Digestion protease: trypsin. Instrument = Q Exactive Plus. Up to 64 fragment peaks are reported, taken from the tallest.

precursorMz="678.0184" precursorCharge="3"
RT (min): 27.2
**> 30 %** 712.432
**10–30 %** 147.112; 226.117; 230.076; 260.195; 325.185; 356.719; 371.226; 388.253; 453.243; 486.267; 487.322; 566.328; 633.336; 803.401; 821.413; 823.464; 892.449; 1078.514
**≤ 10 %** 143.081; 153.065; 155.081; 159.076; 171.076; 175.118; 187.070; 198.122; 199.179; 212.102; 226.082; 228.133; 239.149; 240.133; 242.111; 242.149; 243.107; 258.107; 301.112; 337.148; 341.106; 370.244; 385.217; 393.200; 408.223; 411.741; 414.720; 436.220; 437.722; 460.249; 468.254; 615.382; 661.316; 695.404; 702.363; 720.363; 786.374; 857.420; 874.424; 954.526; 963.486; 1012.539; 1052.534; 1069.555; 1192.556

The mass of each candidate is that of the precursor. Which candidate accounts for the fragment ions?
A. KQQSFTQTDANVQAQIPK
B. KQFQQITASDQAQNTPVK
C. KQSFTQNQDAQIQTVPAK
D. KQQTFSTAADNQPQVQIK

KQQTFSTAADNQPQVQIK, labeled D.

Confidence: confident
Marked peaks:
y6 712.432
y1 147.112
internal-QP 226.117
internal-QPQV 453.243
y4 487.322
y6^2 356.719
b8 892.449
y3 388.253
b7-H2O 803.401
y2 260.195
y3-NH3 371.226
b10 1078.514
internal-DN 230.076
b7 821.413
internal-PQVQI 566.328
b5 633.336
internal-PQV 325.185
y7-NH3 823.464
b4 486.267
y3-H2O 370.244
internal-QV 228.133
b9 963.486
b2-NH3 240.133
b6 720.363
b3 385.217
b8-H2O^2 437.722
b4-H2O 468.254
internal-AD 187.070
b2-H2O 239.149
y5 615.382
internal-NQ 243.107
internal-AD-CO 159.076
internal-ADN 301.112
y9-NH3 1052.534
internal-AAD 258.107
internal-QP-CO 198.122
y8 954.526
y9 1069.555
b11 1192.556
internal-QI 242.149
internal-AA 143.081
y6-NH3 695.404